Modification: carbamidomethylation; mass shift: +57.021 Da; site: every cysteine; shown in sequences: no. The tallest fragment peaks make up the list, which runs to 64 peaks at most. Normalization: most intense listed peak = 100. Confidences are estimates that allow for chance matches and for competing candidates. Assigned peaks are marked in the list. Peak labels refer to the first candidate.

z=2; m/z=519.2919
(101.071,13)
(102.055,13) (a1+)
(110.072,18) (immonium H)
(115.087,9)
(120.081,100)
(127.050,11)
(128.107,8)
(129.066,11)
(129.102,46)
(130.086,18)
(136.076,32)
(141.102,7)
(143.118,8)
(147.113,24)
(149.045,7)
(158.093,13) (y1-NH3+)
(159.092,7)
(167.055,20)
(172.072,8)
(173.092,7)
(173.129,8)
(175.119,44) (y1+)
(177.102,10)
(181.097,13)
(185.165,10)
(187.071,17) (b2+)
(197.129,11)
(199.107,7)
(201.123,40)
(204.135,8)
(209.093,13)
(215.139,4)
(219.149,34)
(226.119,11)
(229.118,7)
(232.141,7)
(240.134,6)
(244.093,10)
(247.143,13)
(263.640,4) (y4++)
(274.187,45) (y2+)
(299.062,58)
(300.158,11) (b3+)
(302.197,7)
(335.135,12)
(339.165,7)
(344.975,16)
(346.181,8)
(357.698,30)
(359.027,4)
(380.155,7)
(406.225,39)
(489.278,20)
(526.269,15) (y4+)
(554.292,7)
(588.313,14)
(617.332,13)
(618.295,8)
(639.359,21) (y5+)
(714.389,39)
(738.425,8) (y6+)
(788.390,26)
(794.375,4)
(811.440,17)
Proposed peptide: EGLVLHDVR (0.99)
Modified residues: none
Mass error: +2.6 ppm
Protein: Amine oxidase (PTTT1_LOCUS13067, A0A8J9T229)
Position in protein: 36-44
Species: Phaeodactylum tricornutum
Order not shown by the fragments: E1-G2, H6-D7
Probable co-eluting peptide: DLPPQSIGGR, charge 2, m/z 520.28; its peaks: b2+ (229.118), y2+ (232.141), y5+ (489.278), y6+ (617.332), y7+ (714.389), y8+ (811.440)

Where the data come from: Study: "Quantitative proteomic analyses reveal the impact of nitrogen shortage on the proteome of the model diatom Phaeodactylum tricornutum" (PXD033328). The sample material stems from Phaeodactylum tricornutum. The sample: strain: Pt1 CCMP2561; material: cells; time: 7 days. Digestion enzyme: trypsin. The fragmentation method was HCD, and the measurements were made on Q Exactive HF.